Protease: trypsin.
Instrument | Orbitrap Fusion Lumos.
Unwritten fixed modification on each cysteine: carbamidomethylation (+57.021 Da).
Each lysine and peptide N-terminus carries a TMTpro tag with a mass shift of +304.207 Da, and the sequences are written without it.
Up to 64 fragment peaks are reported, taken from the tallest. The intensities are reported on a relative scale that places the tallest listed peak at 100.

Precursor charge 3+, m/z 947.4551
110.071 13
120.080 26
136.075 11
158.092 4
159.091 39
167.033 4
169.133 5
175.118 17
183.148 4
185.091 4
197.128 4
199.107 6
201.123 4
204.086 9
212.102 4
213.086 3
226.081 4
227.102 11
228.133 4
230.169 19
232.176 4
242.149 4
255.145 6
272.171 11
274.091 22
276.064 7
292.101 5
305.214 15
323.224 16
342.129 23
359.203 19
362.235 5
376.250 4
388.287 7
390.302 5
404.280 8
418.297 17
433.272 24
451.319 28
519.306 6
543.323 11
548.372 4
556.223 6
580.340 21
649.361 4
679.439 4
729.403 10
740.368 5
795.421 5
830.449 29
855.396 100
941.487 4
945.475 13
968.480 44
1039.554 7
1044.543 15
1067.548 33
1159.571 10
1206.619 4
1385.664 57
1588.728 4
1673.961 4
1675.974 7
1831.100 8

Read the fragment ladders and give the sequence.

Converting the precursor at m/z 947.4551 (3+) to neutral mass gives 2839.343 Da.

From the C-terminus, the y series, with water plus one proton (19.018) as its origin:
y1 175.118: +156.100 = R
y2 272.171: +97.053 = P
y3 359.203: +87.032 = S
y5 543.323: +184.120 = possibly A + L/I (order not shown)
y6 729.403: +186.080 = W
y7 830.449: +101.046 = T
y8 945.475: +115.026 = D
y9 1044.543: +99.068 = V
y10 1159.571: +115.028 = D
y12 1385.664: +226.093 = possibly E + P (order not shown)
Whole peptide (MH+) minus the last y ion: 1454.69 = a gap, not read here

The b ladder begins at 1.007 (a proton) and is read from the N-terminus:
b1 362.235: +361.228 = G with the terminal +304.21
b2 433.272: +71.037 = A
b3 580.340: +147.068 = F
b4 740.368: +160.028 = C(+57.02)
b5 855.396: +115.028 = D
b6 968.480: +113.084 = L/I
b7 1067.548: +99.068 = V

b 1067.548 plus y 1385.664 differs from the neutral mass plus two protons by 388.15 = a gap, not read here

Combined: GAFCDLV[388.15][226.093]DVDTW[184.120]SPR. These steps give only the mass of each gap. Leu and Ile weigh the same, so both are written L.

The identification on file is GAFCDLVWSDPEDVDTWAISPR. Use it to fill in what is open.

WSD weighs 388.138, for the gap of 388.15.
PE weighs 226.095, for the gap of 226.093.
AI weighs 184.121, for the gap of 184.120.
Calculated mass 2839.345 Da; observed 2839.343 Da.

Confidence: 0.99
Ions assigned:
mz,ion
120.080,immonium F
158.092,y1-NH3
159.091,immonium W
175.118,y1
185.091,int SP
199.107,int PE-CO
201.123,int IS
213.086,int DP
227.102,int PE
228.133,y4-NH3²⁺
255.145,y2-NH3
272.171,y2
276.064,int CD
305.214,cleaved tag
342.129,int DPE
359.203,y3
362.235,b1
433.272,b2
543.323,y5
556.223,int PEDVD
580.340,b3
729.403,y6
740.368,b4
830.449,y7
855.396,b5
945.475,y8
968.480,b6
1039.554,a7
1044.543,y9
1067.548,b7
1159.571,y10
1385.664,y12